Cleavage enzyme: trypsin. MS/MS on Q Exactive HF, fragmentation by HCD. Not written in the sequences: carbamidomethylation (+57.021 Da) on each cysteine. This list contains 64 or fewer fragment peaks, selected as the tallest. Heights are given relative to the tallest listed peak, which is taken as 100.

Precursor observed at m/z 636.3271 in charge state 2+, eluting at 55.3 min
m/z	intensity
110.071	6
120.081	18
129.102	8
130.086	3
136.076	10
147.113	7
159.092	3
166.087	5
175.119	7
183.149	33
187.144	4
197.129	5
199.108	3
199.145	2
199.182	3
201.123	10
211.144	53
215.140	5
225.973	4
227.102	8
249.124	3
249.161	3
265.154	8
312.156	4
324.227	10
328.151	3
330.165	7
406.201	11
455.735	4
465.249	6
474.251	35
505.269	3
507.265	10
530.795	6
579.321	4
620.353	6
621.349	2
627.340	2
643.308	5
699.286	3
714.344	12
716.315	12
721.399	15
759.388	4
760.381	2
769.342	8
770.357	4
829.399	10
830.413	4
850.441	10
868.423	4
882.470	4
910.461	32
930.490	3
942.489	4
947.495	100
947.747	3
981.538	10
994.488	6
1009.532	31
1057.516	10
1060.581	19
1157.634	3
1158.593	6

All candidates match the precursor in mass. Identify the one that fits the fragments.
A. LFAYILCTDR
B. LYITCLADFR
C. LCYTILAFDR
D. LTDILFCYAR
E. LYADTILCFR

D, which is LTDILFCYAR.

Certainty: almost certain, 99%
Interpreted peaks: immonium F = 120.081; immonium Y = 136.076; y1+ = 175.119; a2+ = 187.144; b2-H2O+ = 197.129; b2+ = 215.140; b3-H2O+ = 312.156; b3+ = 330.165; y5-NH3+ = 699.286; y5+ = 716.315; y6+ = 829.399; y7+ = 942.489; y8+ = 1057.516
Further peaks fit a co-eluting peptide: LPLPETIGGFAR (2+, m/z 635.86): b2+ = 211.144; b3+ = 324.227; y5+ = 507.265; y6+ = 620.353; y7+ = 721.399; y8+ = 850.441; y9+ = 947.495; y10+ = 1060.581; y11+ = 1157.634